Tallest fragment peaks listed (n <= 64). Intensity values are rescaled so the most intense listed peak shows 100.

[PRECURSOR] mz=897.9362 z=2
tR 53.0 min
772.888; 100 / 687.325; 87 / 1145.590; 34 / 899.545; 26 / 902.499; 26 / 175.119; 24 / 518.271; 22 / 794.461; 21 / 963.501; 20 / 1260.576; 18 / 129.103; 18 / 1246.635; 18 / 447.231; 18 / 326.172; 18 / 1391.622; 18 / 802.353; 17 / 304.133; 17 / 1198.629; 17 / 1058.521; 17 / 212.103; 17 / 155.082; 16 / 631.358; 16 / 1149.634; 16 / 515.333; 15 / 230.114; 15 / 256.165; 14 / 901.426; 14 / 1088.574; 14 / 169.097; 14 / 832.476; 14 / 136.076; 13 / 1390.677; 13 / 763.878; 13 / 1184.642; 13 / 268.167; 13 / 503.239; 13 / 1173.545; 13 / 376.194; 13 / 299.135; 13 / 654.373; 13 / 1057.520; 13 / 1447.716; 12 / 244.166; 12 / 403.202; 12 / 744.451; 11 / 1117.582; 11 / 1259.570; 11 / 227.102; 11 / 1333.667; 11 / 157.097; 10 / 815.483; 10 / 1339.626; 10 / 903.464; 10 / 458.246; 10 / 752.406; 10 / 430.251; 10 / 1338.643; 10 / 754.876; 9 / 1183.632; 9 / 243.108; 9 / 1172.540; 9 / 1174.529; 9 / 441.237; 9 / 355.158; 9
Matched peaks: 175.12 = y1, 376.19 = y4, 447.23 = y5, 518.27 = y6, 631.36 = y7, 744.45 = y8, 815.48 = y9, 902.50 = y10, 1088.57 = y12, 1145.59 = y13, 1246.64 = y14, 1333.67 = y15, 1390.68 = y16, 1447.72 = y17, 772.89 = y18^2, 687.33 = y16-NH3^2, 763.88 = y18-H2O^2, 1259.57 = b14-H2O, 155.08 = int PG, 212.10 = int PGG, 256.17 = int LAA, 299.14 = int SPGG, 136.08 = immonium Y
Match: YSPGGSTGGESALLAAGGSR
Confidence in the match: confident
Competing matches: none found
Modified residues: none
Bonds covered: 15 of 19
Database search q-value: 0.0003

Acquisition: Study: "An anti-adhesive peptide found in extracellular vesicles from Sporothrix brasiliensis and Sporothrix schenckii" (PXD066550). The analysed material came from Sporothrix sp. The protein sample was treated with trypsin for digestion. How were the spectra acquired? On Orbitrap Exploris 480, using HCD.